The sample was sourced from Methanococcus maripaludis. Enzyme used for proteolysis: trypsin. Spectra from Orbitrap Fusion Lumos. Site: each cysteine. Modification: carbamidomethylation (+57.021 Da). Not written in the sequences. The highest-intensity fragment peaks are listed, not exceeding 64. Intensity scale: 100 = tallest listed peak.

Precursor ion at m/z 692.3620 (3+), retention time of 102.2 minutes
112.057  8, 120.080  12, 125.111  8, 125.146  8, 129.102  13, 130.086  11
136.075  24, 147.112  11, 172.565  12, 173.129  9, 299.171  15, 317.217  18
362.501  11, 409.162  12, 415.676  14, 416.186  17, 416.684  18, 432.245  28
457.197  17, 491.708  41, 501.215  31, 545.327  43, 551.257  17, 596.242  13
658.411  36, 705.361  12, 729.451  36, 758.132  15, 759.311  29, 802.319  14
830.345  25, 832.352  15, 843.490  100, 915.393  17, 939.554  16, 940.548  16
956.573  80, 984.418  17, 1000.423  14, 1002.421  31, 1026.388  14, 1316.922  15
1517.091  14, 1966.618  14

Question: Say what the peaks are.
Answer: {"147.112": "y1 +K", "317.217": "y3 +AV", "432.245": "y4 +D", "545.327": "y5 +L", "658.411": "y6 +I", "729.451": "y7 +A", "843.490": "y8 +N", "956.573": "y9 +L", "416.684": "b7 2+", "129.102": "y1-H2O", "130.086": "y1-NH3", "939.554": "y9-NH3", "915.393": "b8-H2O", "551.257": "b10-H2O 2+", "299.171": "int. LNA", "136.075": "imm Y"}

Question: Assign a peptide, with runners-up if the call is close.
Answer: MHELSYATSVLNAILDAVK, 99%

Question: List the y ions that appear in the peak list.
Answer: y1, y3, y4, y5, y6, y7, y8 and y9.

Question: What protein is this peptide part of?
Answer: Hydrogenase maturation factor HypA (hypA, Q6M0H0), residues 1 to 19.

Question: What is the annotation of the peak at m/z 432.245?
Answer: The ion observed at m/z 432.245 is y4. It represents the last 4 residues (DAVK), charge 1+.